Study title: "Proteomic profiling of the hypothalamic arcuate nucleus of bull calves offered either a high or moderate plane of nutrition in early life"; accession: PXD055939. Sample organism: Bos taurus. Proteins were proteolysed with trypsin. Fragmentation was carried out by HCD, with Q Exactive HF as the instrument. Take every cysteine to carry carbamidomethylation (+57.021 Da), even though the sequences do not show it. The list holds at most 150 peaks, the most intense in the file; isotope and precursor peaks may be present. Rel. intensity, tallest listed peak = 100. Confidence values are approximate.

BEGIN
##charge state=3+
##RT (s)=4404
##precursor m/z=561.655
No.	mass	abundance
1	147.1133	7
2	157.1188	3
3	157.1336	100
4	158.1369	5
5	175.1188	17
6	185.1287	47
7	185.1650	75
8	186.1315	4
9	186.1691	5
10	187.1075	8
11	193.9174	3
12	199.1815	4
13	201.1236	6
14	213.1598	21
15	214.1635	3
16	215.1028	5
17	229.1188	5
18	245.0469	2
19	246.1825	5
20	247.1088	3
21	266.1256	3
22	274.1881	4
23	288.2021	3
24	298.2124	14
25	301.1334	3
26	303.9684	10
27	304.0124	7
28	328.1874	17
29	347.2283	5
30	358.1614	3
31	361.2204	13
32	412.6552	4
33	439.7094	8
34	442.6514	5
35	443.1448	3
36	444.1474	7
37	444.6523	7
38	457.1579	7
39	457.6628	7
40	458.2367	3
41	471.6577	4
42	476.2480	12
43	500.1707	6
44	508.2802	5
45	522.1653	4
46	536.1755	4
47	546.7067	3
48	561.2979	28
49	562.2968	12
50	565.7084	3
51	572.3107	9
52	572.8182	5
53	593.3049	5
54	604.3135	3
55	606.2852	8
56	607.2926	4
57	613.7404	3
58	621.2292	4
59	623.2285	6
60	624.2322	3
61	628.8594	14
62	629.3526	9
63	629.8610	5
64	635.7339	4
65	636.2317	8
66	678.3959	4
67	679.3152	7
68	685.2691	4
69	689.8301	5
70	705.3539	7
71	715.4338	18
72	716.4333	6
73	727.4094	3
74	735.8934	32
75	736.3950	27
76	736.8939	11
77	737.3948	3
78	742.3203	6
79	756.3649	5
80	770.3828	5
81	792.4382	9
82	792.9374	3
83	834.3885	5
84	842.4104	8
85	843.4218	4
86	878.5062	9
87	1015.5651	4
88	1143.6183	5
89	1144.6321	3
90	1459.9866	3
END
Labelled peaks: y1+ +K = 147.1133 | y2+ +V = 246.1825 | y3+ +T = 347.2283 | y7+ = 715.4338 | y8+ +Y = 878.5062 | y9+ +H = 1015.5651 | y9++ = 508.2802 | y11+ +GA = 1143.6183 | y11++ = 572.3107 | y12++ +I = 628.8594 | y13++ +V = 678.3959 | y14++ +D = 735.8934 | y15++ +I = 792.4382 | b2+ +VI = 213.1598 | b3+ +D = 328.1874 | a2+ = 185.1650 | internal GAH = 266.1256 | a2+ 13C = 186.1691 | b2+ 13C = 214.1635 | y7+ 13C = 716.4333 | y14++ 13C = 736.3950 | y14++ 13C2 = 736.8939 | y14++ 13C3 = 737.3948 | y15++ 13C = 792.9374
Putative IDs:
#1 VIDVIGAHYPGTLTVK [very strong]
Molecular formula: C78H127N19O22; Calculated mass: 1681.9403 Da; Backbone bonds with an ion: 11 of 15; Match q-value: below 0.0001; From protein: Galactocerebrosidase (GALC, A0AAA9SDL9); Organism: Bos taurus; Measured neutral mass: 1681.943 Da; Order not fixed by the main ion series: G6-A7, P10-L13